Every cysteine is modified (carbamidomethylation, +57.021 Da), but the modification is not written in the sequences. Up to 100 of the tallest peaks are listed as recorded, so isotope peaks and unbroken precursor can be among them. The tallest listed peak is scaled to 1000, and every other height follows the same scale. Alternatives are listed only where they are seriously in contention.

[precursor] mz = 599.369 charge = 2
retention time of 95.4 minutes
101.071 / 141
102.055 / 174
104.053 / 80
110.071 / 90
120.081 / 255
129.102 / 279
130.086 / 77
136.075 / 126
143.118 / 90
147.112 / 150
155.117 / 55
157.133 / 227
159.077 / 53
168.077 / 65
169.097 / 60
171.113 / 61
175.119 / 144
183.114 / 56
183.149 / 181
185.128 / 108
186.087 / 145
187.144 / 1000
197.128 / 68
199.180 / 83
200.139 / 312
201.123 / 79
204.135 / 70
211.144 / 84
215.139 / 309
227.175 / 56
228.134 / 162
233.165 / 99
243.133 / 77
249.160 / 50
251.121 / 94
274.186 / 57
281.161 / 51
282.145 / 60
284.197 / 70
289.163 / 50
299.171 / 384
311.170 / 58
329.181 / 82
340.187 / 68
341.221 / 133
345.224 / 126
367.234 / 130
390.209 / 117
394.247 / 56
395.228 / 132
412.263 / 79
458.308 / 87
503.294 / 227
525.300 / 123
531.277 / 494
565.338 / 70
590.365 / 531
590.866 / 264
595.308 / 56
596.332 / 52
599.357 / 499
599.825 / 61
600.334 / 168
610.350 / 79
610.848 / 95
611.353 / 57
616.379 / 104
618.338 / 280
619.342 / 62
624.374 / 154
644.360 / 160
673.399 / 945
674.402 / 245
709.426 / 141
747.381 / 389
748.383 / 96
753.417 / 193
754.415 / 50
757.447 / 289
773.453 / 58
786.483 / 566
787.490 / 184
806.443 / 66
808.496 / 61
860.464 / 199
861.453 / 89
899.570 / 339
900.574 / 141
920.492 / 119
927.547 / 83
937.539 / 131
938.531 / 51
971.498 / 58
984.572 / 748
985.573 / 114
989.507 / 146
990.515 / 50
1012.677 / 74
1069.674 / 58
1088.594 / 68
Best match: QGLLLGIITGGR - 99%
PTMs: none | Formula: C53H96N16O15 | Matched intensity: 32% | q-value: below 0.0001 | Observed mass: 1196.723 Da | Residues whose order the peaks leave open: none
Assigned peaks: a1 (101.071), b2-H2O (168.077), y1 (175.119), b2 (186.087), b3-H2O (281.161), b3-NH3 (282.145), internal GLL (284.197), y3 (289.163), b3 (299.171), internal ITGG (329.181), y4 (390.209), b4-H2O (394.247), b4-NH3 (395.228), y5 (503.294), b6-NH3 (565.338), prec-H2O++ (590.365), prec-H2O++ M+1 (590.866), y6 (616.379), y7 (673.399), y7 M+1 (674.402), y8 (786.483), y8 M+1 (787.490), y9 (899.570), y9 M+1 (900.574), y11 (1069.674)
Looks chimeric with: ALPKDALVEIECIAVR, charge 3, m/z 599.67; its peaks: b2 (185.128), y2 (274.186), y3 (345.224), y4 (458.308), b5 (525.300), y5 (618.338), b7 (709.426), y6 (747.381), b8 (808.496), y7 (860.464), b9 (937.539), y8 (989.507)

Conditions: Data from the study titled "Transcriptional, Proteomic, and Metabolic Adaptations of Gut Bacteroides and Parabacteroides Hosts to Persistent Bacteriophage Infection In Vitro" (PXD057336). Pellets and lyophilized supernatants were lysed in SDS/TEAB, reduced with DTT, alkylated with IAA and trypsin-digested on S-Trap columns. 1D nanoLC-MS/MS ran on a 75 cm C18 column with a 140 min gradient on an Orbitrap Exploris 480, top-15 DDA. Proteins were proteolysed with trypsin. Mass spectrometer: Orbitrap Exploris 480. Fragmentation method: HCD.